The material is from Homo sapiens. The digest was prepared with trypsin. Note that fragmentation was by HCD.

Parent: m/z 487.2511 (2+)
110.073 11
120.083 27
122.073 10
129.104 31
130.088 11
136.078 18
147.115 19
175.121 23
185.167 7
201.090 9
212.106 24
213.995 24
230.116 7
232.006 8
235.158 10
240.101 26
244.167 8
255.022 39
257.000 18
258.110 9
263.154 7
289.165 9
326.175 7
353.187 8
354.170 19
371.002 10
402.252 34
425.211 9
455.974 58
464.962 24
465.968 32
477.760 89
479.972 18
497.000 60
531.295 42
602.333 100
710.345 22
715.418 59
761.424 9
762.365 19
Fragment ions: 175.121: y1 +R, 289.165: y2 +N, 402.252: y3 +I, 531.295: y4 +E, 602.333: y5 +A, 715.418: y6 +I, 258.110: b2 +QE, 240.101: b2-H2O, 353.187: b3-H2O, 354.170: b3-NH3, 425.211: b4-NH3, 230.116: a2, 477.760: parent-H2O++, 201.090: int AE
Matches: {"QEIAEINR with an M+1 precursor": "probable, 90%"}
Molecular formula: C40H69N13O15; Theoretical neutral mass: 971.5036 Da; Matched intensity: 45%; Order not fixed by the main ion series: Q1-E2